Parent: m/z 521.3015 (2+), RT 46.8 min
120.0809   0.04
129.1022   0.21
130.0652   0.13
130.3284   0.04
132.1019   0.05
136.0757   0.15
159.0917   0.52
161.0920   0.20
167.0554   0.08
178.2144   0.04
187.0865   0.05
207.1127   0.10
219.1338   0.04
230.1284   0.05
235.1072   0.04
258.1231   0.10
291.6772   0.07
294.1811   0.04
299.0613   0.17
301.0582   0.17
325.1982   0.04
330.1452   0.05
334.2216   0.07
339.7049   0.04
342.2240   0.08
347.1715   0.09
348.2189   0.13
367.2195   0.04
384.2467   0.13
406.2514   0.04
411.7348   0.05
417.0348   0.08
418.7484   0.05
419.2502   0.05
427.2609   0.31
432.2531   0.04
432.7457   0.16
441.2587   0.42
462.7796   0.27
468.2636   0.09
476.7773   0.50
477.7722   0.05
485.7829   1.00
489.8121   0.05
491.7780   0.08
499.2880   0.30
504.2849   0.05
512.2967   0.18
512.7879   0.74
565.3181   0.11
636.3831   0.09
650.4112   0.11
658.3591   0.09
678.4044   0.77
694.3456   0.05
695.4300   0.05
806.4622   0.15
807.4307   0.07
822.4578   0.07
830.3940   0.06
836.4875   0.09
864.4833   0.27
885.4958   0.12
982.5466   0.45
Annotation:
- imm(W), 159.0917
- y2, 161.0920
- int. WA-CO, 230.1284
- int. WA, 258.1231
- b5(2+), 291.6772
- int. ARP, 325.1982
- b6-NH3(2+), 339.7049
- y3, 347.1715
- b6(2+), 348.2189
- b3-NH3, 367.2195
- b3, 384.2467
- b7-H2O(2+), 432.2531
- b7-NH3(2+), 432.7457
- b7(2+), 441.2587
- b8-NH3(2+), 468.2636
- b8(2+), 476.7773
- p-H2O(2+), 512.2967
- p-NH3(2+), 512.7879
- b5-NH3, 565.3181
- y6, 658.3591
- b6-NH3, 678.4044
- b6, 695.4300
- b7-NH3, 864.4833
- y8, 885.4958
Match: RARPTLWAA
Match probability: 0.99
Chemical formula: C47H76N16O11; Calculated monoisotopic mass: 1040.5879 Da; Precursor error: +0.5 ppm; Protein's organism: Homo sapiens; Measured neutral mass: 1040.588 Da

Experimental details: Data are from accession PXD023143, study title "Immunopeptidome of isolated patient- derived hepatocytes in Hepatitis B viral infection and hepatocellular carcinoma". The biological source of the sample is Homo sapiens. Sample conditions: extract: HLA-I bound peptides (immunoprecipitation). The peptides were analyzed without enzymatic digestion. Spectra were recorded on Orbitrap Fusion Lumos using HCD fragmentation.